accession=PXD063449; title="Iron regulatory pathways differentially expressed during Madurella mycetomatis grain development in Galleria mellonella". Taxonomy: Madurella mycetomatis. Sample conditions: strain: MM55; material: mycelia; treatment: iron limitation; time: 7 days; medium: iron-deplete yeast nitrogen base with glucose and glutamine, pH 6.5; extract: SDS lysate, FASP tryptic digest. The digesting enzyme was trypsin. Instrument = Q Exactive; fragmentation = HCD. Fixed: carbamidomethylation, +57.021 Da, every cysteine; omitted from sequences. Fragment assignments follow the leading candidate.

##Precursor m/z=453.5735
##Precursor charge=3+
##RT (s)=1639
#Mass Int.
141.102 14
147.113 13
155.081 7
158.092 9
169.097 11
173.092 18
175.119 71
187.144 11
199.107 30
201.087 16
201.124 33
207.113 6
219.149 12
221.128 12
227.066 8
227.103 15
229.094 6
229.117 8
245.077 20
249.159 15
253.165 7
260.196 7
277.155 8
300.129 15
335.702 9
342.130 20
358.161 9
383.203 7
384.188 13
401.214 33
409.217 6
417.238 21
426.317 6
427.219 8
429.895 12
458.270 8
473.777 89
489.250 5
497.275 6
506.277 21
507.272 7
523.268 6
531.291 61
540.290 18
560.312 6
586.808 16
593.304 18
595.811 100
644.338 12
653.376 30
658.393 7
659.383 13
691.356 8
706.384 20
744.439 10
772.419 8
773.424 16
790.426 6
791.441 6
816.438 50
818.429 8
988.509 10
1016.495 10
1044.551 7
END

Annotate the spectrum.
175.12 = y1, 401.21 = y3, 335.70 = y5^2, 417.24 = y6^2, 473.78 = y7^2, 531.29 = y8^2, 595.81 = y9^2, 644.34 = y10^2, 429.90 = y10^3, 169.10 = b2, 158.09 = y1-NH3, 383.20 = y3-H2O, 384.19 = y3-NH3, 540.29 = y4-NH3, 653.38 = y5-NH3, 816.44 = y6-NH3, 1044.55 = y8-NH3, 586.81 = y9-H2O^2, 141.10 = a2, 199.11 = internal PE-CO, 201.12 = internal DI-CO, 227.07 = internal ED-H2O, 227.10 = internal PE, 229.12 = internal DI, 245.08 = internal ED, 249.16 = internal IY-CO, 277.16 = internal IY, 342.13 = internal PED, 358.16 = internal EDI

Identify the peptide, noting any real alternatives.
APEDIYLRPER (99%)